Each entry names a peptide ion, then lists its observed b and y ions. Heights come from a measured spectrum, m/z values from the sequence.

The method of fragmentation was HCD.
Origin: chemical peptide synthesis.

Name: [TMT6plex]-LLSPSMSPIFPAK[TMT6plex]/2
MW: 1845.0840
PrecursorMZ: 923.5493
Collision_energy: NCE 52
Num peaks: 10
343.254 999 b1
376.276 270 y1
447.313 70 y2
456.338 330 b2
543.370 210 b3
544.366 190 y3
691.434 30 y4
727.455 80 b5
858.496 20 b6
945.528 10 b7

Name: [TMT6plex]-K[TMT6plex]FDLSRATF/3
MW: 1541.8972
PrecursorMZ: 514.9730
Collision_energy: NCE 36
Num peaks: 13
166.086 100 y1
267.134 70 y2
294.218 70 b1++
367.752 20 b2++
425.265 549 b3++
481.807 110 b4++
525.323 140 b5++
581.304 30 y5
603.374 20 b6++
694.388 999 y6
809.415 90 y7
956.484 100 y8
1049.640 10 b5

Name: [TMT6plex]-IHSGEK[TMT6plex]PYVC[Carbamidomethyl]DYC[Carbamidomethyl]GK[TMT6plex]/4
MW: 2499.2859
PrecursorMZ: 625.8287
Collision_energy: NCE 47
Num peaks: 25
217.152 20 y2++
240.660 350 b2++
284.176 250 b3++
297.168 60 y3++
312.687 220 b4++
343.254 609 b1
370.894 509 b6+++
376.276 310 y1
377.208 270 b5++
403.245 130 b7+++
433.297 999 y2
457.599 20 b8+++
480.313 250 b2
555.837 410 b6++
567.345 60 b3
593.328 410 y3
604.364 40 b7++
624.367 40 b4
685.895 80 b8++
735.429 20 b9++
753.409 110 b5
756.391 60 y4
871.418 30 y5
872.958 20 b11++
1031.449 10 y6

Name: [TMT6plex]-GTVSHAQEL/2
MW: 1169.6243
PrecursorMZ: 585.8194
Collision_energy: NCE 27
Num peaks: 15
132.102 10 y1
261.145 30 y2
356.203 100 b5++
389.203 70 y3
391.722 190 b6++
455.751 649 b7++
460.240 40 y4
487.308 30 b3
520.272 999 b8++
574.340 60 b4
597.299 30 y5
684.331 10 y6
711.399 140 b5
782.436 170 b6
910.494 10 b7

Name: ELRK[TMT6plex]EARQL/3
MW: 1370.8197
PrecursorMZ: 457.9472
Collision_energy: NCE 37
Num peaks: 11
132.102 100 y1
243.134 230 b2
260.160 30 y2
378.750 80 b4++
399.235 190 b3
416.262 80 y3
443.271 360 b5++
478.790 270 b6++
487.299 999 y4
556.841 669 b7++
616.341 220 y5

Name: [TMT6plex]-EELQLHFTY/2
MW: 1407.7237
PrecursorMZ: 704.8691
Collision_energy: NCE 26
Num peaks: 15
182.081 20 y1
283.129 20 y2
359.213 10 b1
430.197 30 y3
488.255 20 b2
490.274 999 b6++
563.808 689 b7++
567.256 120 y4
601.339 40 b3
614.332 619 b8++
680.340 30 y5
729.398 290 b4
842.482 709 b5
979.541 170 b6
1050.526 10 y8

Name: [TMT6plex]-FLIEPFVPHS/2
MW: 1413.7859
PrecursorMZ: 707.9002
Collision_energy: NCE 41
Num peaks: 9
243.109 340 y2
340.162 220 y3
377.239 400 b1
490.323 749 b2
603.407 549 b3
732.449 999 b4
829.502 170 b5
976.570 190 b6
1075.639 30 b7

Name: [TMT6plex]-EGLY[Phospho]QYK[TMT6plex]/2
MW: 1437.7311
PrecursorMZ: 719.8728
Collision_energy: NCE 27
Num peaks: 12
359.213 999 b1
376.276 420 y1
416.234 200 b2
529.318 270 b3
539.339 220 y2
667.398 130 y3
772.348 100 b4
900.407 120 b5
910.427 130 y4
1023.511 110 y5
1063.470 160 b6
1080.533 559 y6

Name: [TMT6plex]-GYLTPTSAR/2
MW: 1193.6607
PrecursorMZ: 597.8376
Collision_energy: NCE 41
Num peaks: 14
175.119 639 y1
246.156 80 y2
287.192 260 b1
333.188 60 y3
434.236 30 y4
450.255 500 b2
531.289 300 y5
563.339 669 b3
632.336 130 y6
664.387 999 b4
745.420 140 y7
862.487 80 b6
908.484 100 y8
949.519 80 b7